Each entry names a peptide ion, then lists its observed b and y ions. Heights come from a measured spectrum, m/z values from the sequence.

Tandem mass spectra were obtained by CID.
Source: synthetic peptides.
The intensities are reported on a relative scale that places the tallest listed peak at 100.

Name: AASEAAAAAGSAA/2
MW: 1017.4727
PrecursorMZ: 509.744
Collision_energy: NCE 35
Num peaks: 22
143.08 1 b2
161.09 2 y2
230.11 1 b3
248.12 2 y3
305.15 15 y4
359.16 5 b4
376.18 53 y5
430.19 16 b5
447.22 100 y6
501.23 71 b6
518.26 59 y7
572.27 98 b7
589.29 18 y8
643.30 63 b8
660.33 7 y9
714.34 33 b9
771.36 5 b10
789.37 3 y10
858.40 8 b11
876.41 1 y11
929.43 5 b12
947.44 1 y12

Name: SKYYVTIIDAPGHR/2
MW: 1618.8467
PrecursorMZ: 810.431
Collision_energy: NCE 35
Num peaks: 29
312.18 2 y2
369.20 19 y3
379.20 10 b3
383.20 11 y7^2+
428.23 3 b7^2+
466.25 28 y4
537.29 82 y5
539.80 7 y10^2+
542.26 34 b4
542.29 34 b9^2+
621.34 5 y11^2+
626.33 22 b11^2+
641.33 36 b5
652.32 42 y6
702.87 85 y12^2+
723.37 18 b13^2+
742.38 25 b6
765.40 100 y7
855.46 34 b7
878.48 39 y8
968.55 37 b8
979.53 77 y9
1078.60 27 y10
1083.57 71 b9
1154.61 33 b10
1241.66 11 y11
1308.68 4 b12
1404.73 11 y12
1445.74 46 b13

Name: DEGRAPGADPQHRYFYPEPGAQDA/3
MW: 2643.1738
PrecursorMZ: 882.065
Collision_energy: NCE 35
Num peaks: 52
265.12 1 b5^2+
302.10 1 b3
333.14 1 y3
342.16 1 b7^2+
377.68 1 b8^2+
404.18 1 y4
435.19 1 b9^2+
458.20 1 b4
461.20 1 y5
529.24 1 b5
547.75 1 b11^2+
558.25 35 y6
616.28 1 b12^2+
626.29 1 b6
683.31 1 b7
687.29 2 y7
694.33 3 b13^2+
707.33 1 y12^2+
754.35 4 b8
775.85 7 y13^2+
775.86 7 b14^2+
784.35 20 y8
839.88 1 y14^2+
849.39 25 b15^2+
869.37 46 b9
888.41 2 y15^2+
930.92 51 b16^2+
945.92 1 y16^2+
947.41 12 y9
966.43 1 b10
979.45 4 b17^2+
981.44 1 y17^2+
1009.95 1 y18^2+
1043.97 100 b18^2+
1058.48 2 y19^2+
1092.50 2 b19^2+
1094.00 1 y20^2+
1094.48 3 y10
1094.49 3 b11
1121.01 5 b20^2+
1156.53 19 b21^2+
1200.56 1 y22^2+
1220.56 5 b22^2+
1231.55 1 b12
1257.54 1 y11
1278.07 1 b23^2+
1387.65 1 b13
1413.64 1 y12
1550.70 1 y13
1550.71 1 b14
1678.76 1 y14
1775.81 1 y15